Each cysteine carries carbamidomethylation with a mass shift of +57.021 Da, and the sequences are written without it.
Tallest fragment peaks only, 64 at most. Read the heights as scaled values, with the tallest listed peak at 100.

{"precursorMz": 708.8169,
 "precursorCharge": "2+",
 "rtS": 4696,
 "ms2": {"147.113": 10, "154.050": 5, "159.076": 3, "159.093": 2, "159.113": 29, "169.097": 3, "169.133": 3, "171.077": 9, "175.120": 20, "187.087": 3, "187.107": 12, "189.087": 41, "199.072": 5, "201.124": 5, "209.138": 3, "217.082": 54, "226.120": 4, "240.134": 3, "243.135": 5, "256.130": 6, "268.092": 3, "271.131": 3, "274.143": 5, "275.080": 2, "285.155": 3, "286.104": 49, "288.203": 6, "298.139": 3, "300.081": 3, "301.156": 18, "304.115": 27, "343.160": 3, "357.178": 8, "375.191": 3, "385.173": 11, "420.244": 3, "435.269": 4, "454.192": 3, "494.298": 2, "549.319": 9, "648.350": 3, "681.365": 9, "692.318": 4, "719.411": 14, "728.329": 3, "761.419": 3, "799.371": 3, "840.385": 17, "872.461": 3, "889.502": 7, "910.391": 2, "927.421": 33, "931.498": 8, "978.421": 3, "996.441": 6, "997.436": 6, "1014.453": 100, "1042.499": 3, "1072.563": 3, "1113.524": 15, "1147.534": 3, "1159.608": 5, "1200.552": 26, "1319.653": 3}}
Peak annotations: 175.120 y1 +R, 288.203 y2 +L, 435.269 y3 +F, 549.319 y4 +N, 840.385 y6 +MC, 927.421 y7 +S, 1014.453 y8 +S, 1113.524 y9 +V, 1200.552 y10 +S, 217.082 b2 +SE, 304.115 b3 +S, 692.318 y5-NH3, 910.391 y7-NH3, 996.441 y8-H2O, 199.072 b2-H2O, 286.104 b3-H2O, 385.173 b4-H2O, 189.087 a2, 159.113 internal SV-CO, 169.097 internal SV-H2O, 187.107 internal SV, 256.130 internal SVS-H2O, 274.143 internal SVS, 275.080 internal CN, 997.436 y8-H2O M+1
Suggested sequence: SESVSSMCNFLR, confident, 99%
Elemental formula: C57H93N17O21S2
Monoisotopic mass: 1415.6173 Da
Precursor mass error: +1.3 ppm

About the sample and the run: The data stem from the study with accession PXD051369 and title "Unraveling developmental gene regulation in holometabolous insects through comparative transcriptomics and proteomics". Sample from Bombyx mori. Conditions of this sample: material: whole animal; time: pupa, day 3 post-pupation; stage: pupa. Protease used: trypsin. Instrument: Orbitrap Exploris 480 (fragmentation by HCD).